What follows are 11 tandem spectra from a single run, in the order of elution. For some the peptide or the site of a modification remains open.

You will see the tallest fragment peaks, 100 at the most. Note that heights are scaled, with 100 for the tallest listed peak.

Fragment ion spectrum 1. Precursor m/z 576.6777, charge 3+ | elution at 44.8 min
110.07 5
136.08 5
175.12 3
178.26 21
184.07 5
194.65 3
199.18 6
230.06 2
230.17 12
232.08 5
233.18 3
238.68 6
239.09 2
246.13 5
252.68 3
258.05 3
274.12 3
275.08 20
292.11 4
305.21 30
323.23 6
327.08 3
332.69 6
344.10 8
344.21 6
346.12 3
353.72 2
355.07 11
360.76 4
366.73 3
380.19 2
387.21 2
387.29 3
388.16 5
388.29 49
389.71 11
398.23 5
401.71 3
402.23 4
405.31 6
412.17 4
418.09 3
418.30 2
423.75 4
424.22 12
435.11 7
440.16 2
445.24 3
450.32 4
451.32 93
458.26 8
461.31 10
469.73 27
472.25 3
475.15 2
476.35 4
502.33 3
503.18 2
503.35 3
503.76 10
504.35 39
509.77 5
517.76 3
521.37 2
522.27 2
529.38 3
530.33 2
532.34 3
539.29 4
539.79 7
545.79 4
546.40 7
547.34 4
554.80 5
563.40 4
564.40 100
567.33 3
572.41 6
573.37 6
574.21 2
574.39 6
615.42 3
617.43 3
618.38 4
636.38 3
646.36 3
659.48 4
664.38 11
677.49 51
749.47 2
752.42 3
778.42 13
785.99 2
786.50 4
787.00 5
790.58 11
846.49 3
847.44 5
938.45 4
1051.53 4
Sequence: K[TMTpro]AC[Carbamidomethyl]NC[Carbamidomethyl]LLLK[TMTpro]
How sure: 0.90
PTMs: a TMTpro tag on K1, carbamidomethylation on C3, carbamidomethylation on C5 and a TMTpro tag on K9
Bonds covered: 7 of 8
Observed mass: 1727.011 Da
Explained peaks: 451.32 y1, 564.40 y2, 677.49 y3, 790.58 y4, 504.35 b2, 252.68 b2++, 664.38 b3, 332.69 b3++, 778.42 b4, 389.71 b4++, 938.45 b5, 469.73 b5++, 1051.53 b6, 546.40 y2-H2O, 659.48 y3-H2O, 517.76 b6-NH3++, 405.31 a1, 476.35 a2, 636.38 a3, 232.08 internal AC[Carbamidomethyl], 246.13 internal C[Carbamidomethyl]L-CO, 274.12 internal C[Carbamidomethyl]L, 275.08 internal C[Carbamidomethyl]N, 346.12 internal AC[Carbamidomethyl]N, 387.21 internal C[Carbamidomethyl]LL, 388.16 internal NC[Carbamidomethyl]L, 435.11 internal C[Carbamidomethyl]NC[Carbamidomethyl], 305.21 whole tag

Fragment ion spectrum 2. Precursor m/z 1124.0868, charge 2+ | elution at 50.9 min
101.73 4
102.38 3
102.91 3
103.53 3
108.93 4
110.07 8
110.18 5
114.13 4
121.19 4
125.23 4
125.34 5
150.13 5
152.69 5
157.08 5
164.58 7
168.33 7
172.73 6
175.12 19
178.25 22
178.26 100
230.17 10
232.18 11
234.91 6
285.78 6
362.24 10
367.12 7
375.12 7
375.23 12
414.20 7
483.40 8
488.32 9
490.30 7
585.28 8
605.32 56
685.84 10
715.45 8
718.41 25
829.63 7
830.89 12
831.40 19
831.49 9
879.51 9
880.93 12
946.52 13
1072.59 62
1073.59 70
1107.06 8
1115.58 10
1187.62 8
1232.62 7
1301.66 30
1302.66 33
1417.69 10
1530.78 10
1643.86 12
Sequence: [TMTpro]-GQDLIDNN[Deamidated]GHYQVIVTR
How sure: 0.99
PTMs: a TMTpro tag on the N-terminus and deamidation on N8
Bonds covered: 14 of 16
Observed mass: 2246.159 Da
Explained peaks: 175.12 y1, 375.23 y3, 488.32 y4, 715.45 y6, 1072.59 y9, 1187.62 y10, 1301.66 y11, 362.24 b1, 490.30 b2, 605.32 b3, 718.41 b4, 831.49 b5, 946.52 b6, 1232.62 b9, 830.89 b12++, 1115.58 prec-NH3++, 110.07 imm. H, 831.40 b12++ isotope, 1073.59 y9 isotope, 1302.66 y11 isotope

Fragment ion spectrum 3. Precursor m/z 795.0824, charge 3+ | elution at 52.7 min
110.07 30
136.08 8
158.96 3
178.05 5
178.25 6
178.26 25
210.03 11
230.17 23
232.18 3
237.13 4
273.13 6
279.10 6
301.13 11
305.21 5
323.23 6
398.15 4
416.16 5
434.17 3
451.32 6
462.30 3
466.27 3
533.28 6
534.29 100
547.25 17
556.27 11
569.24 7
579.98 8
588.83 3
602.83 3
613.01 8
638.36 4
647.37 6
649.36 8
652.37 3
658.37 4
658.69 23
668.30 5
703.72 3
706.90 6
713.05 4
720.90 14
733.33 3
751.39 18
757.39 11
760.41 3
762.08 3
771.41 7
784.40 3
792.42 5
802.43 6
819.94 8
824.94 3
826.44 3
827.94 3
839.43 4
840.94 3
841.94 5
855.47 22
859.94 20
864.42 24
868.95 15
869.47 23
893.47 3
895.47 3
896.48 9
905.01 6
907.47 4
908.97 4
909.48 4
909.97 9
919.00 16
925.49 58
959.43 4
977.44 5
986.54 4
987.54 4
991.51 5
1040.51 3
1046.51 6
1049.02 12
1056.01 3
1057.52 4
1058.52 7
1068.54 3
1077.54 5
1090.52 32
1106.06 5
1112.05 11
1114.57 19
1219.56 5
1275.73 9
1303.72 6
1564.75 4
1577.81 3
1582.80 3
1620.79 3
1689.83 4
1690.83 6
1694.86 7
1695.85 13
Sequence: [TMTpro]-GGDPTK[TMTpro]EPEPVVHYDI plus a sodium ion in place of a proton (+21.982 Da), site not determined
How sure: 0.90
Observed mass: 2382.225 Da
Explained peaks: 547.25 y4, 1068.54 y9, 1219.56 y10, 826.44 y11++, 925.49 y13++, 534.29 b3, 658.37 b7++, 771.41 b9++, 819.94 b10++, 869.47 b11++, 919.00 b12++, 987.54 b13++, 649.36 b7-H2O++, 416.16 internal HYD, 110.07 imm. H, 136.08 imm. Y, 305.21 whole tag

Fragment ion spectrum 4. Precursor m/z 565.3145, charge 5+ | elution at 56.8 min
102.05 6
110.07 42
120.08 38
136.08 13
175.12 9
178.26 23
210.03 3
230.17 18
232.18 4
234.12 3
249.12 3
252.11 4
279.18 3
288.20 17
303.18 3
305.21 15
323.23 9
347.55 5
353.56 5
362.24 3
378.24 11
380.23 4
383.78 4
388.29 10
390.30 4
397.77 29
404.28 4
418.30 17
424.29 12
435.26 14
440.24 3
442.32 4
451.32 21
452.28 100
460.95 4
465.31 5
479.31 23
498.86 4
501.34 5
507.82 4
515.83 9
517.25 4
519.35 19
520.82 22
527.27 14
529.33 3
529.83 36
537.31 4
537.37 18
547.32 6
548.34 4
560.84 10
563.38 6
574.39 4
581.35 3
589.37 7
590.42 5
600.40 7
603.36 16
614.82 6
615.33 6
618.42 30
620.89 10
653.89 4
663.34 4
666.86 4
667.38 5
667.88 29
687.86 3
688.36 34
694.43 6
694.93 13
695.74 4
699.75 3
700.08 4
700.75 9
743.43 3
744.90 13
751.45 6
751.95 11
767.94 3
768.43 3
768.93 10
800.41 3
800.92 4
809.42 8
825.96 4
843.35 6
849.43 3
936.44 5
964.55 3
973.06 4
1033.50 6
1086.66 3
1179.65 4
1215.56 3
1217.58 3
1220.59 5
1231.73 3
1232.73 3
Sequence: [TMTpro]-GK[TMTpro]YTFEIFD[Dehydrated]GK[TMTpro]DSHQR
How sure: 0.45
Runners-up: [TMTpro]-GK[TMTpro]YTFEIFDGK[TMTpro]D[Dehydrated]SHQR - 0.45
The fragments leave the site open.
Observed mass: 2821.536 Da
Explained peaks, taking the likeliest candidate: 175.12 y1, 303.18 y2, 440.24 y3, 527.27 y4, 614.82 y8++, 688.36 y9++, 744.90 y10++, 809.42 y11++, 362.24 b1, 397.77 b2++, 479.31 b3++, 529.83 b4++, 603.36 b5++, 667.88 b6++, 800.41 y11-H2O++, 520.82 b4-H2O++, 102.05 imm. E, 110.07 imm. H, 120.08 imm. F, 136.08 imm. Y, 305.21 whole tag, 615.33 y8++ isotope, 800.92 y11-H2O++ isotope

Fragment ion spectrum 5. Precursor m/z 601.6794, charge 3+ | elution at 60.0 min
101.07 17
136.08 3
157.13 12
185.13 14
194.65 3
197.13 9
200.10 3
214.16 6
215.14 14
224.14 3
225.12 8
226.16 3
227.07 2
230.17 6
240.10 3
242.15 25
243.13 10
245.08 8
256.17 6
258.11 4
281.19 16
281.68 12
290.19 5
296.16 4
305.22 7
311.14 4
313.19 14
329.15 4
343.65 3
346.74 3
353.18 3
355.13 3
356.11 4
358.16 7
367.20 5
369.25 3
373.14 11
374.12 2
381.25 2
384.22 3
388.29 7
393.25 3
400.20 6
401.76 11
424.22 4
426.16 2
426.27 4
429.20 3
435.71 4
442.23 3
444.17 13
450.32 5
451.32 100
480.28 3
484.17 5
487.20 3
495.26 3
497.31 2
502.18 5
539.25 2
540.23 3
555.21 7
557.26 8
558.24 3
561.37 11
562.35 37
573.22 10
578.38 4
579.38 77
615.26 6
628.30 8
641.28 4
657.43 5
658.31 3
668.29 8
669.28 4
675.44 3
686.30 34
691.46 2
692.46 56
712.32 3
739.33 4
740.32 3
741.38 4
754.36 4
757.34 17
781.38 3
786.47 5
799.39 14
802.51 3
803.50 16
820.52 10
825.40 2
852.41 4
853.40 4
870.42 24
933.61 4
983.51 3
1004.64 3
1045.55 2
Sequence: IEDEQALALQLQK[TMTpro]
How sure: 0.99
PTMs: a TMTpro tag on K13
Bonds covered: 11 of 12
Observed mass: 1802.016 Da
Explained peaks: 451.32 y1, 226.16 y1++, 579.38 y2, 290.19 y2++, 692.46 y3, 346.74 y3++, 820.52 y4, 933.61 y5, 1004.64 y6, 243.13 b2, 358.16 b3, 487.20 b4, 615.26 b5, 686.30 b6, 799.39 b7, 870.42 b8, 983.51 b9, 561.37 y2-H2O, 562.35 y2-NH3, 281.68 y2-NH3++, 675.44 y3-NH3, 802.51 y4-H2O, 803.50 y4-NH3, 225.12 b2-H2O, 668.29 b6-H2O, 669.28 b6-NH3, 781.38 b7-H2O, 852.41 b8-H2O, 853.40 b8-NH3, 215.14 a2, 658.31 a6, 157.13 internal AL-CO, 185.13 internal AL, 200.10 internal QA, 214.16 internal LQ-CO, 227.07 internal ED-H2O, 240.10 internal EQ-H2O, 242.15 internal LQ, 245.08 internal ED, 256.17 internal ALA, 258.11 internal EQ, 311.14 internal EQA-H2O, 313.19 internal QAL, 329.15 internal EQA, 355.13 internal DEQ-H2O, 356.11 internal EDE-H2O, 369.25 internal ALAL, 373.14 internal DEQ, 374.12 internal EDE, 384.22 internal QALA, 426.27 internal LALQ, 442.23 internal EQAL, 444.17 internal DEQA, 502.18 internal EDEQ, 101.07 imm. Q, 305.22 whole tag

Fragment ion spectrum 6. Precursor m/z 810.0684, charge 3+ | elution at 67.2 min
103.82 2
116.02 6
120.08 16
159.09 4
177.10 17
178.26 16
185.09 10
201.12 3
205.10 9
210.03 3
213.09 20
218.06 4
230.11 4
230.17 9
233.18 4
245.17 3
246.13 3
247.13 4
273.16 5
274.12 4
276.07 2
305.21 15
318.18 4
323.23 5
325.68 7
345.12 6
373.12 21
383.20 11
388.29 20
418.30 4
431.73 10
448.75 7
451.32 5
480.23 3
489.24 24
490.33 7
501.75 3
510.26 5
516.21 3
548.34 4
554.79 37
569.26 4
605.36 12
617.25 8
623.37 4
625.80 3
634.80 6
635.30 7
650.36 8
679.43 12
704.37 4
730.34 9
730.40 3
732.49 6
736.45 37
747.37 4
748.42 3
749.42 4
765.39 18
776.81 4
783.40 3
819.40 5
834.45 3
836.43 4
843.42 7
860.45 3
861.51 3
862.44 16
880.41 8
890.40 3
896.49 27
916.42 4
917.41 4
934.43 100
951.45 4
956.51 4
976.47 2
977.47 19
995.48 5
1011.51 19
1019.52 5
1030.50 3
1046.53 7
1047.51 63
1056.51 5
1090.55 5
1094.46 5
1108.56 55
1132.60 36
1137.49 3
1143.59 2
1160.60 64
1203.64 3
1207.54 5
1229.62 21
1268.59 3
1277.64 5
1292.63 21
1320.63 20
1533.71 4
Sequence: GFLTERDDILC[Carbamidomethyl]PDC[Carbamidomethyl]GK[TMTpro]DI
How sure: 0.99
PTMs: carbamidomethylation on C11, carbamidomethylation on C14 and a TMTpro tag on K16
Bonds covered: 13 of 17
Observed mass: 2427.183 Da
Explained peaks: 247.13 y2, 679.43 y3, 736.45 y4, 896.49 y5, 448.75 y5++, 1011.51 y6, 1108.56 y7, 554.79 y7++, 1268.59 y8, 634.80 y8++, 205.10 b2, 318.18 b3, 704.37 b6, 819.40 b7, 934.43 b8, 1047.51 b9, 1160.60 b10, 1320.63 b11, 1090.55 y7-H2O, 625.80 y8-H2O++, 916.42 b8-H2O, 917.41 b8-NH3, 177.10 a2, 1019.52 a9, 1132.60 a10, 1292.63 a11, 185.09 internal PD-CO, 213.09 internal PD, 218.06 internal C[Carbamidomethyl]G, 246.13 internal LC[Carbamidomethyl]-CO, 274.12 internal LC[Carbamidomethyl], 276.07 internal DC[Carbamidomethyl], 373.12 internal C[Carbamidomethyl]PD, 490.33 internal GK[TMTpro], 516.21 internal ERDD, 548.34 internal K[TMTpro]D, 605.36 internal GK[TMTpro]D, 650.36 internal C[Carbamidomethyl]GK[TMTpro], 765.39 internal DC[Carbamidomethyl]GK[TMTpro], 862.44 internal PDC[Carbamidomethyl]GK[TMTpro], 977.47 internal PDC[Carbamidomethyl]GK[TMTpro]D, 120.08 imm. F, 305.21 whole tag, 635.30 y8++ isotope

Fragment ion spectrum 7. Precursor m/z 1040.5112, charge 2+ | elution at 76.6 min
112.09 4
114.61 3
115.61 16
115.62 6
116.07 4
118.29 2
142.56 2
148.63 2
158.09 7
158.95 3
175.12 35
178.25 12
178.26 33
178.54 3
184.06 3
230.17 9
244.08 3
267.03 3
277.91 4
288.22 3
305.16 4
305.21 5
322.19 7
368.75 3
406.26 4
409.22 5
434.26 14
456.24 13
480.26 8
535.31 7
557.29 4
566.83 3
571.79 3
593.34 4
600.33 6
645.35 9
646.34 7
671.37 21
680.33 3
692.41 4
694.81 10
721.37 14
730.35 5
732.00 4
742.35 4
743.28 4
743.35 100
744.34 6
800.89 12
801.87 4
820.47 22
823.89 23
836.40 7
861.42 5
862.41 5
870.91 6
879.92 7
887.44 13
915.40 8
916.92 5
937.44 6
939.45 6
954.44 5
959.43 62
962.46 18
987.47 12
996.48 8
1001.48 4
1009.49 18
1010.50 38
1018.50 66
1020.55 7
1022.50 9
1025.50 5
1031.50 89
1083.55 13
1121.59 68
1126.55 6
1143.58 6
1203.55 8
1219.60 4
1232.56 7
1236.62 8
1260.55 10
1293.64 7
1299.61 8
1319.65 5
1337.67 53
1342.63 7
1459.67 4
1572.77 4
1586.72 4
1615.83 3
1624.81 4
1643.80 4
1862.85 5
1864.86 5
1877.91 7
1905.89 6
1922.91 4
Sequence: [TMTpro]-ETADTDTAEQVIASFR and a sodium ion in place of a proton (+21.982 Da), position not fixed by the fragments
How sure: 0.90
Observed mass: 2079.008 Da
Explained peaks: 175.12 y1, 322.19 y2, 409.22 y3, 480.26 y4, 593.34 y5, 692.41 y6, 820.47 y7, 1020.55 y9, 1121.59 y10, 1236.62 y11, 1337.67 y12, 456.24 b1, 557.29 b2, 743.35 b4, 959.43 b6, 1260.55 b9, 1905.89 b15, 158.09 y1-NH3, 305.16 y2-NH3, 1219.60 y11-NH3, 1319.65 y12-H2O, 600.33 a3, 1232.56 a9, 1877.91 a15, 1031.50 prec-H2O++, 112.09 imm. R-NH3, 305.21 whole tag

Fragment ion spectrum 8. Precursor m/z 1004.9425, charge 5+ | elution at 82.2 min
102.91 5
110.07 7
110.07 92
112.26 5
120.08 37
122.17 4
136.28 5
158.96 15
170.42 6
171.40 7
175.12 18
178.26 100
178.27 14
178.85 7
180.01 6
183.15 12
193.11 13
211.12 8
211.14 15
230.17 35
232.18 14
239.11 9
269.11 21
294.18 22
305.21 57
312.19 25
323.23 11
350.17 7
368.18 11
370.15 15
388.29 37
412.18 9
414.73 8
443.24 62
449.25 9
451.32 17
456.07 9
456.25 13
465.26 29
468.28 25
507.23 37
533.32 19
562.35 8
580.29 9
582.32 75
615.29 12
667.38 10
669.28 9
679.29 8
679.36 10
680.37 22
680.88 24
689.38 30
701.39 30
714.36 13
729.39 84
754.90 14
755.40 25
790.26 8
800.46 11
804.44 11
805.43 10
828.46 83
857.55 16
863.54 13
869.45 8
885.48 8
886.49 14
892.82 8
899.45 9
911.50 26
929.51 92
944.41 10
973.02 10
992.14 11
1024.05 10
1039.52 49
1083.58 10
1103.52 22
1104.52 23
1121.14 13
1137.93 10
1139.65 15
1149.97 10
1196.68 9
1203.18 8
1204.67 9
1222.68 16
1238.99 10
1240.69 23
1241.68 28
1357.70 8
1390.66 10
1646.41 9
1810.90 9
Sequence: [TMTpro]-YNFVTPLTHMVVTK[TMTpro]PEGQEQFQVAEK[TMTpro]PVEVGDGM[Oxidation]QR at M+3
How sure: 0.85
PTMs: a TMTpro tag on the N-terminus, a TMTpro tag on K14, a TMTpro tag on K26 and oxidation on M34
Bonds covered: 14 of 35
Observed mass: 5019.676 Da (M+3 peak)
Explained peaks: 175.12 y1, 507.23 y4, 679.29 y6, 1103.52 y10, 468.28 b1, 582.32 b2, 729.39 b3, 828.46 b4, 929.51 b5, 1139.65 b7, 1240.69 b8, 689.38 b9++, 754.90 b10++, 804.44 b11++, 443.24 y4-CH4SO, 714.36 y7-CH4SO, 1039.52 y10-CH4SO, 911.50 b5-H2O, 1222.68 b8-H2O, 680.37 b9-H2O++, 701.39 a3, 800.46 a4, 183.15 internal PL-CO, 211.12 internal TH-CO, 211.14 internal PL, 239.11 internal TH, 269.11 internal HM, 294.18 internal TPL-H2O, 312.19 internal TPL, 368.18 internal HMV, 370.15 internal THM, 412.18 internal PEGQ, 449.25 internal PLTH, 562.35 internal EK[TMTpro], 580.29 internal PLTHM, 669.28 internal PEGQEQ, 679.36 internal PLTHMV, 110.07 imm. H, 120.08 imm. F, 305.21 whole tag, 680.88 b9-H2O++ isotope, 755.40 b10++ isotope, 1104.52 y10 isotope, 1241.68 b8 isotope

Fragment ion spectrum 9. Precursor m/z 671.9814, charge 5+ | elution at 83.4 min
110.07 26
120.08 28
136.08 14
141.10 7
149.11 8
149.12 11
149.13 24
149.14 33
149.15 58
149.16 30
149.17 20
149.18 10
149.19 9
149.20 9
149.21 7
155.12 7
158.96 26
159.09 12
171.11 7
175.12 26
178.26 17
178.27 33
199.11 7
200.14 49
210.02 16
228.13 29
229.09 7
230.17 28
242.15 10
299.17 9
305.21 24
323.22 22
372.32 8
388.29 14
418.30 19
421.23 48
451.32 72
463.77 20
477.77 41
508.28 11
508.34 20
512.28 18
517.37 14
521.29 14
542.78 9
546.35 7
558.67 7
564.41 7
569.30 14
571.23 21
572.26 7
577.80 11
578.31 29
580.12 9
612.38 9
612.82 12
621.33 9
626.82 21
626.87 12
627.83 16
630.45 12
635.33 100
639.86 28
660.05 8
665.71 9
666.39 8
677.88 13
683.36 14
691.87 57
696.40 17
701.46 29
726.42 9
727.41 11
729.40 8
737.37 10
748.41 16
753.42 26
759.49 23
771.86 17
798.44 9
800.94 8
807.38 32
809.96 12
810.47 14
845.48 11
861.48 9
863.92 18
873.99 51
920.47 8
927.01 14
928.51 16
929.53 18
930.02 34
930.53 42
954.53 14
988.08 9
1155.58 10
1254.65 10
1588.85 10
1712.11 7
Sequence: [TMTpro]-GHLDNISNNLLIGAINIENGK[TMTpro]ANSVR at M+1
How sure: 0.99
PTMs: a TMTpro tag on the N-terminus and a TMTpro tag on K21
Bonds covered: 16 of 25
Observed mass: 3354.871 Da (M+1 peak)
Explained peaks: 175.12 y1, 639.86 y9++, 696.40 y10++, 753.42 y11++, 809.96 y12++, 845.48 y13++, 873.99 y14++, 930.53 y15++, 612.38 b3, 727.41 b4, 421.23 b5++, 954.53 b6, 477.77 b6++, 521.29 b7++, 578.31 b8++, 635.33 b9++, 691.87 b10++, 748.41 b11++, 512.28 b7-H2O++, 569.30 b8-H2O++, 626.82 b9-NH3++, 683.36 b10-NH3++, 242.15 internal IGA, 299.17 internal AIN, 110.07 imm. H, 305.21 whole tag, 810.47 y12++ isotope

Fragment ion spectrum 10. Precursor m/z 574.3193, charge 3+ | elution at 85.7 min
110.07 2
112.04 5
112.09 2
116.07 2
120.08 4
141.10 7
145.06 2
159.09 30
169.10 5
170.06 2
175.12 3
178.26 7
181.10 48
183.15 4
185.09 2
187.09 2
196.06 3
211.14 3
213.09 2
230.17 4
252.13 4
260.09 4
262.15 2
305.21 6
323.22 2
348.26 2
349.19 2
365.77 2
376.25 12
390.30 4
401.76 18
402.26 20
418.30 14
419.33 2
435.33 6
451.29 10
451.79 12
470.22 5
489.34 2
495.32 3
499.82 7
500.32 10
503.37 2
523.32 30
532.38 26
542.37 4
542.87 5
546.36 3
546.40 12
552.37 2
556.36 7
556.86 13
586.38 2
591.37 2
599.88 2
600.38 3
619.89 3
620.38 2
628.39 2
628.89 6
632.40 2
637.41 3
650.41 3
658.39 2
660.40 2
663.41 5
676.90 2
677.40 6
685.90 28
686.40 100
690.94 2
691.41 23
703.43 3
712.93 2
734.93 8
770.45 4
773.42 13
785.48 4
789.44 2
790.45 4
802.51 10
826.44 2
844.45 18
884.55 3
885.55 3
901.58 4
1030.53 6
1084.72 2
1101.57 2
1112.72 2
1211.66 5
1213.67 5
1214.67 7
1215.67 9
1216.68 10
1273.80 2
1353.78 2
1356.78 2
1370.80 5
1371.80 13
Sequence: [TMTpro]-AFPAWADT[Dehydrated]SILSR
How sure: 0.40
Runners-up: [TMTpro]-AFPAWAD[Dehydrated]TSILSR - 0.25; [TMTpro]-AFPAWADTS[Dehydrated]ILSR - 0.20
The fragments leave the site open.
Observed mass: 1719.936 Da
Explained peaks, taking the likeliest candidate: 175.12 y1, 262.15 y2, 658.39 y6, 773.42 y7, 844.45 y8, 1030.53 y9, 1101.57 y10, 376.25 b1, 523.32 b2, 620.38 b3, 691.41 b4, 826.44 y8-H2O, 348.26 a1, 495.32 a2, 112.09 imm. R-NH3, 120.08 imm. F, 159.09 imm. W, 305.21 whole tag

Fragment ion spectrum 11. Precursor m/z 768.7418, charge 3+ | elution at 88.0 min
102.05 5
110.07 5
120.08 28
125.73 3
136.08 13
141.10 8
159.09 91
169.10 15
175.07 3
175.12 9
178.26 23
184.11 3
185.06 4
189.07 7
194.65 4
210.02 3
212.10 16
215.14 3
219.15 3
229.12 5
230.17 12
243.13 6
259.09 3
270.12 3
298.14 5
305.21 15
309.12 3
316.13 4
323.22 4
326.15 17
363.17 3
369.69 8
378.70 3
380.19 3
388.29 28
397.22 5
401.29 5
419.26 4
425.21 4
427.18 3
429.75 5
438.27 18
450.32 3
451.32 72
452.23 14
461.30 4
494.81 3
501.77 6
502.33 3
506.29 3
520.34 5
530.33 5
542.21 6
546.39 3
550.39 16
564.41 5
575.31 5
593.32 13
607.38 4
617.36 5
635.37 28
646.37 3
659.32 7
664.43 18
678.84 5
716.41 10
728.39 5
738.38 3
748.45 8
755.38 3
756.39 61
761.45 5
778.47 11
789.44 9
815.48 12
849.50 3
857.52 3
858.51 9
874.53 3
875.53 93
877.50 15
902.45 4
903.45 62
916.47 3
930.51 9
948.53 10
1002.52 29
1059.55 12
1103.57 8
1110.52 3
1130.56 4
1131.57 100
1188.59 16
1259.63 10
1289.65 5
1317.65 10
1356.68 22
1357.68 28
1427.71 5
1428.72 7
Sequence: DSK[TMTpro]LEAPAEEDVWEILR
How sure: 0.99
PTMs: a TMTpro tag on K3
Bonds covered: 13 of 16
Observed mass: 2303.204 Da
Explained peaks: 175.12 y1, 401.29 y3, 530.33 y4, 716.41 y5, 815.48 y6, 930.51 y7, 1059.55 y8, 1188.59 y9, 1259.63 y10, 1356.68 y11, 678.84 y11++, 1427.71 y12, 635.37 b3, 748.45 b4, 877.50 b5, 948.53 b6, 185.06 b2-H2O, 617.36 b3-H2O, 1357.68 b10-NH3, 175.07 a2, 607.38 a3, 849.50 a5, 298.14 internal EAP, 427.18 internal PAEE, 542.21 internal PAEED, 102.05 imm. E, 159.09 imm. W, 305.21 whole tag, 1428.72 y12 isotope

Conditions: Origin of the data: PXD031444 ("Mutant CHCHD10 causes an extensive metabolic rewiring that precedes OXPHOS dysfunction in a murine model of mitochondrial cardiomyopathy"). The sample under study is from Mus musculus. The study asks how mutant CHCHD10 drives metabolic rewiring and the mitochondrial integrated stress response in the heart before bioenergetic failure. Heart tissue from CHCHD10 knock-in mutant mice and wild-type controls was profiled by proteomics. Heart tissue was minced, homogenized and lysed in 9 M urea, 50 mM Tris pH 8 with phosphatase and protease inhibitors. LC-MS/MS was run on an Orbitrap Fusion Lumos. Digestion enzyme: trypsin. The spectra come from Orbitrap Fusion Lumos, and fragmentation was by HCD.